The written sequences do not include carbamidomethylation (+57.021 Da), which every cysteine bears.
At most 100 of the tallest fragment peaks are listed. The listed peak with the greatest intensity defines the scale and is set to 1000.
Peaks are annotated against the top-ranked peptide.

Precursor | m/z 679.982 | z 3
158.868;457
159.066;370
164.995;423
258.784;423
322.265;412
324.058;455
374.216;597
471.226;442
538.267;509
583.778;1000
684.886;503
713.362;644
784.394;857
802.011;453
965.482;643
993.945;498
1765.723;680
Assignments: 374.216 -> y(3)+, 471.226 -> b(4)+, 713.362 -> b(6)+, 784.394 -> b(7)+, 965.482 -> y(8)+
Call: RADQIEACEAEDYLAQR
Certainty: 0.90
Mods: only the fixed ones | Intensity explained: 34% | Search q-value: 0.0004 | Organism: Caenorhabditis elegans

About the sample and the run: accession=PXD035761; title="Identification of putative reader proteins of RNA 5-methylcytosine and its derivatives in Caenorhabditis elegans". This one is from Caenorhabditis elegans. The digesting enzyme was trypsin. Recorded on Q Exactive. The peak lists were processed by MaxQuant, which moves fragments of known charge to their 1+ m/z.